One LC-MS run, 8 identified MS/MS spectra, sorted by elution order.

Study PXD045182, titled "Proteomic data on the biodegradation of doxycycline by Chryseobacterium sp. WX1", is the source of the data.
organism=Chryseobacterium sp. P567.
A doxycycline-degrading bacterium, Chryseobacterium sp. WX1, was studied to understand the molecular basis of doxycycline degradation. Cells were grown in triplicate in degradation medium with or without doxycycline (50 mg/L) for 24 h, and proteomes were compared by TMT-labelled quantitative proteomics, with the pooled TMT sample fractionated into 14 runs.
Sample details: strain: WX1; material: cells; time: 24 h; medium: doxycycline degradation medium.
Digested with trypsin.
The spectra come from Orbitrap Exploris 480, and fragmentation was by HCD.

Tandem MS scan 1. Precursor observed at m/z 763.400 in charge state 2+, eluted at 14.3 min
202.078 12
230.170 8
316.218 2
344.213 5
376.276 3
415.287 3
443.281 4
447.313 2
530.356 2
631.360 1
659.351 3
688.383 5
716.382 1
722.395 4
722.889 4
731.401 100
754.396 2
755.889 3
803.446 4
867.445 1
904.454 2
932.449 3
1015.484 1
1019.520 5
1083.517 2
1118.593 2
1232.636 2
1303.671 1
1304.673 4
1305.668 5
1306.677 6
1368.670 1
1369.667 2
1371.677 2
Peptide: [TMT6plex]-NVSEGSEM[Oxidation]AK[TMT6plex]
Posterior probability: 90%
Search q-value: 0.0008
Explained peaks: 731.401 p-CH4SO(2+); 230.170 tag ion; 344.213 b1; 1019.520 y8-CH4SO; 688.383 a5; 443.281 b2; 803.446 y6-CH4SO; 415.287 a2; 376.276 y1; 659.351 b4; 932.449 b7; 447.313 y2; 904.454 a7; 316.218 a1; 1083.517 y8; 754.396 p-H2O(2+); 1118.593 y9-CH4SO; 716.382 b5; 867.445 y6; 631.360 a4; 1015.484 b8-CH4SO

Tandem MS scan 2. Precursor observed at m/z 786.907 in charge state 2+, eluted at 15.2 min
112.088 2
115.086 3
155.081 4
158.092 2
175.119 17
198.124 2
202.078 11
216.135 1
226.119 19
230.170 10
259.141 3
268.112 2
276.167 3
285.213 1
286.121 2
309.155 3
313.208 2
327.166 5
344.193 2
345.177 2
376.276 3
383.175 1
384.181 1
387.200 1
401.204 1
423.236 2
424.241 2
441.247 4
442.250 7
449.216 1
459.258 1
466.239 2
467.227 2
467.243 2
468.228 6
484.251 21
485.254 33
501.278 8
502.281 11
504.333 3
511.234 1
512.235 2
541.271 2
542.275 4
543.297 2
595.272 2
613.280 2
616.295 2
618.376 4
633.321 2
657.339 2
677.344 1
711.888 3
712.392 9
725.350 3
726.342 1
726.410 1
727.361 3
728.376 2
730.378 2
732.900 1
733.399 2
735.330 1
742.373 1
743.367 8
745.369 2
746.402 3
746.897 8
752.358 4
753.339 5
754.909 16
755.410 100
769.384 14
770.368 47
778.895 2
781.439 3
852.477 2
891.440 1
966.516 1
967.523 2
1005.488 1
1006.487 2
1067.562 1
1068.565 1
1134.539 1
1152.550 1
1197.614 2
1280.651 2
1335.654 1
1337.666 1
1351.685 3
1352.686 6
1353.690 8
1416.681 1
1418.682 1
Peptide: [TMT6plex]-M[Oxidation]ETNAYNQK[TMT6plex]
Posterior probability: 90%
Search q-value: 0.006
Explained peaks: 754.909 p-CH4SO(2+); 230.170 tag ion; 442.250 b2-CH4SO; 618.376 y3; 504.333 y2; 376.276 y1; 781.439 y4; 657.339 b4-CH4SO; 728.376 b5-CH4SO; 543.297 b3-CH4SO; 852.477 y5; 966.516 y6; 1068.565 y7+i; 891.440 b6-CH4SO; 1067.562 y7; 1005.488 b7-CH4SO

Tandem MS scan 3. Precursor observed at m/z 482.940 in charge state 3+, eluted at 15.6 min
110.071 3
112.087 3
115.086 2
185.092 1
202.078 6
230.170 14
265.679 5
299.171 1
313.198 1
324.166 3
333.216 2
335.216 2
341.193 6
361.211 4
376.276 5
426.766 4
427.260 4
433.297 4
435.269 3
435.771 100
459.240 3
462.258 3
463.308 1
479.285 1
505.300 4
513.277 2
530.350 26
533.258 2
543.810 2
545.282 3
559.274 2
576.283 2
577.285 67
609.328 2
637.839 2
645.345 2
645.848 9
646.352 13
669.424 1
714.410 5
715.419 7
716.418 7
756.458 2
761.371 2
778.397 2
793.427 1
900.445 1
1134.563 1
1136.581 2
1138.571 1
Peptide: [TMT6plex]-MTDPSRPGK[TMT6plex]
Posterior probability: 90%
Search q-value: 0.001
Explained peaks: 435.771 y6(2+); 577.285 b3; 530.350 y3; 230.170 tag ion; 341.193 internal PSR; 265.679 y3(2+); 376.276 y1; 433.297 y2; 361.211 b1; 426.766 y6-H2O(2+); 427.260 y6-NH3(2+); 462.258 b2; 459.240 b6(2+); 112.087 imm R-NH3; 333.216 a1; 335.216 y4-NH3(2+); 756.458 y5-NH3; 761.371 b5; 543.810 y8(2+); 559.274 b3-H2O; 669.424 y4-NH3; 185.092 internal PS; 900.445 b6-NH3

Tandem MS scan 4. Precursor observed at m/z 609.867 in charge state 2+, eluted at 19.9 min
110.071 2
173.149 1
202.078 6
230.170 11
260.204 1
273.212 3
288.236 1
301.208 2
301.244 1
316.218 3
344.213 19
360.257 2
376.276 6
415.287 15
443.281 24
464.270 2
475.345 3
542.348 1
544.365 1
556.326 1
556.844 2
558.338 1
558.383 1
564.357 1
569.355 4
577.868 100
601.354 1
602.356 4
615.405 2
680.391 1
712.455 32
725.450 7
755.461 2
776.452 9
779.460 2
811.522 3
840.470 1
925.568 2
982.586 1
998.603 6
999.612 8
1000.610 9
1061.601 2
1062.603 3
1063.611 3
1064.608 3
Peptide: [TMT6plex]-NVPGM[Oxidation]VK[TMT6plex]
Posterior probability: 95%
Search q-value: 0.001
Explained peaks: 577.868 p-CH4SO(2+); 712.455 y5-CH4SO; 443.281 b2; 344.213 b1; 415.287 a2; 230.170 tag ion; 776.452 y5; 376.276 y1; 811.522 y6-CH4SO; 316.218 a1; 475.345 y2; 615.405 y4-CH4SO; 779.460 b6-CH4SO; 680.391 b5-CH4SO; 601.354 p-NH3(2+); 558.383 y3-CH4SO

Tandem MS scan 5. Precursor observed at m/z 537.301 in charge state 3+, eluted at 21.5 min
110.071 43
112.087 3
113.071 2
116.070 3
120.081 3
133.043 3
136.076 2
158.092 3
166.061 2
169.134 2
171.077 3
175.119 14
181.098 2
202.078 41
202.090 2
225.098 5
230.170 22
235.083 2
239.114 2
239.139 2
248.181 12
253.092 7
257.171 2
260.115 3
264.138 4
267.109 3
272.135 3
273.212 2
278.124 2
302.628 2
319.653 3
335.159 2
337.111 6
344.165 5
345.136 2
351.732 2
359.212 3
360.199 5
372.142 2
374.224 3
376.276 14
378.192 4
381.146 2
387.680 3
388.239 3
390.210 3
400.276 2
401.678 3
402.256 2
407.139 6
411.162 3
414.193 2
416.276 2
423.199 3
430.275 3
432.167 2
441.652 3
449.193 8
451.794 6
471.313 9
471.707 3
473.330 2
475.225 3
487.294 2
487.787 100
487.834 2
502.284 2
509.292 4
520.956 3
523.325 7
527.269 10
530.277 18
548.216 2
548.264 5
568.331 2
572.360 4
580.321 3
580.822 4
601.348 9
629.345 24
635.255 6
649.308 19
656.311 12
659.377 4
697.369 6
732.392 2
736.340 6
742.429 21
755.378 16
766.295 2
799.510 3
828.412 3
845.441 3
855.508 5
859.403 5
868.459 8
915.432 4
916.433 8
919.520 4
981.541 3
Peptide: [TMT6plex]-ENGVLIVEHQSR
Posterior probability: 99%
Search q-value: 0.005
Explained peaks: 110.071 imm H; 629.345 b4; 230.170 tag ion; 742.429 b5; 530.277 b3; 755.378 y6; 175.119 y1; 656.311 y5; 527.269 y4; 601.348 a4; 868.459 y7; 855.508 b6; 378.192 y6(2+); 264.138 y4(2+); 390.210 y3; 981.541 y8; 359.212 b1; 158.092 y1-NH3; 112.087 imm R-NH3; 319.653 y5-H2O(2+); 502.284 a3

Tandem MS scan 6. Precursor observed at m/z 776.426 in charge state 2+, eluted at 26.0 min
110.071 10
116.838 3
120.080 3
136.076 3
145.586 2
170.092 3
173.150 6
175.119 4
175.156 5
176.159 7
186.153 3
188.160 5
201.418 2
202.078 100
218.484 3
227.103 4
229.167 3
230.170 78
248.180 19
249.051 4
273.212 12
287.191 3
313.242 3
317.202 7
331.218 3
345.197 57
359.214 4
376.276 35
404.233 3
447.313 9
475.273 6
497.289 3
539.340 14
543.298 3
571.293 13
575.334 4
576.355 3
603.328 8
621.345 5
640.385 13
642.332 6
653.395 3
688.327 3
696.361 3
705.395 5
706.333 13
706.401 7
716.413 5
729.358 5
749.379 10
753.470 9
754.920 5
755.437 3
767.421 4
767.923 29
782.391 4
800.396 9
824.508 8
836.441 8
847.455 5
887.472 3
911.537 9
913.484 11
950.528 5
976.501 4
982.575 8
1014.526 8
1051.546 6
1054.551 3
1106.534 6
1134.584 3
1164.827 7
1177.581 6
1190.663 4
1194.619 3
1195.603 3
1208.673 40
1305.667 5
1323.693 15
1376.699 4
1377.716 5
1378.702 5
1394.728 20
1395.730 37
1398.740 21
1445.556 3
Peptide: [TMT6plex]-SSAQLMEEAK[TMT6plex]
Posterior probability: 99%
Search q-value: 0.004
Explained peaks: 230.170 tag ion; 376.276 y1; 447.313 y2; 603.328 b4; 836.441 y5; 317.202 b1; 475.273 b3; 705.395 y4; 716.413 b5; 847.455 b6; 575.334 a4; 976.501 b7; 767.421 p-H2O(2+); 576.355 y3; 404.233 b2

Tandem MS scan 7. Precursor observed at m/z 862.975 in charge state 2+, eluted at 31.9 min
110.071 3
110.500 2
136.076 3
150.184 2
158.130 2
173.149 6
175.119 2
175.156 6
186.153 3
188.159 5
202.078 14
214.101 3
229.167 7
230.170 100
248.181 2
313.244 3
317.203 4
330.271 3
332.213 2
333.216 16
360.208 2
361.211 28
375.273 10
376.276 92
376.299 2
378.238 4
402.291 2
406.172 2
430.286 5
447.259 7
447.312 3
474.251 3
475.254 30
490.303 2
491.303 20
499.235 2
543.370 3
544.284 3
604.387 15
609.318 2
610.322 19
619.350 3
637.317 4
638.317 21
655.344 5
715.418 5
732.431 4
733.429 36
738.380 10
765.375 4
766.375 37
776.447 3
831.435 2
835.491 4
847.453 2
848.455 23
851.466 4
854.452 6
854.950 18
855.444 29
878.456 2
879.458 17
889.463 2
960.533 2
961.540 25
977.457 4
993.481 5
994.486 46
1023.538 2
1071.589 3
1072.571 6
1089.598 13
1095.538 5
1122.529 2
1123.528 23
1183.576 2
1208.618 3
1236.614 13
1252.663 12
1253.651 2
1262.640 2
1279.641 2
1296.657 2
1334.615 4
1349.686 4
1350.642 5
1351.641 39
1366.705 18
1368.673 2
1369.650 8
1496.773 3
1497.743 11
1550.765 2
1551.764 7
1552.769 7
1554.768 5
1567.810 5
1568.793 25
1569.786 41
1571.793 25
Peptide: [TMT6plex]-SLLC[Carbamidomethyl]GENFQAK[TMT6plex]
Posterior probability: 90%
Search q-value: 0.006
Explained peaks: 230.170 tag ion; 376.276 y1; 854.452 p-NH3(2+); 430.286 b2; 317.203 b1; 1349.686 b10; 447.312 y2; 543.370 b3; 402.291 a2; 889.463 b6
Probable second peptide in the scan: [TMT6plex]-MNYQLDEIDK[TMT6plex] (2+), giving 475.254 b2; 491.303 y2; 604.387 y3; 638.317 b3; 733.429 y4; 766.375 b4; 848.455 y5; 879.458 b5; 961.540 y6; 994.486 b6; 1089.598 y7; 1123.528 b7; 1236.614 b8; 1252.663 y8; 1351.641 b9; 1366.705 y9

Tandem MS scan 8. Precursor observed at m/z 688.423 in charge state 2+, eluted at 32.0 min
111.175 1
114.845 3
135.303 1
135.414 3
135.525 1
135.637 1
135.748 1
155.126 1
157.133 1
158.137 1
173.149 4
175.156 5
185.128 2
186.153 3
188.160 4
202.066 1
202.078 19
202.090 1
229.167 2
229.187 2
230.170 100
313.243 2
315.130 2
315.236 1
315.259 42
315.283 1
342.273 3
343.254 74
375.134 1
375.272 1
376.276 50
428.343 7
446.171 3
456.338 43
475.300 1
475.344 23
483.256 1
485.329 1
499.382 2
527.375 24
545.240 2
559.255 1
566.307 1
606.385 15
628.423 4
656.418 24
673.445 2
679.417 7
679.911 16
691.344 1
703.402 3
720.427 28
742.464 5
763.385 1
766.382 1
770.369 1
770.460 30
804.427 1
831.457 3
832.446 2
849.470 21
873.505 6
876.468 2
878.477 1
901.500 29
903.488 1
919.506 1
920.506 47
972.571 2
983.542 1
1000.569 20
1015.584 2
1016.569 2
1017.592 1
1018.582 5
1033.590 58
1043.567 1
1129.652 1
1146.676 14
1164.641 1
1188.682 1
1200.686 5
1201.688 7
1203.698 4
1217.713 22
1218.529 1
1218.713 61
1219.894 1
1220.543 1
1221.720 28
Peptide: [TMT6plex]-IIAENMVK[TMT6plex]
Posterior probability: 99%
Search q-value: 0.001
Explained peaks: 230.170 tag ion; 343.254 b1; 1033.590 y7; 376.276 y1; 920.506 y6; 456.338 b2; 315.259 a1; 770.460 b5; 901.500 b6; 720.427 y4; 527.375 b3; 656.418 b4; 475.344 y2; 849.470 y5; 1000.569 b7; 679.911 p-NH3(2+); 606.385 y3; 679.417 p-H2O(2+); 428.343 a2; 873.505 a6; 742.464 a5; 628.423 a4; 703.402 y4-NH3; 831.457 y5-H2O; 446.171 internal AENM; 315.130 internal AEN; 972.571 a7; 1016.569 y7-NH3; 832.446 y5-NH3; 499.382 a3; 185.128 internal IA; 1015.584 y7-H2O; 375.134 internal ENM; 157.133 internal IA-CO; 903.488 y6-NH3; 983.542 b7-NH3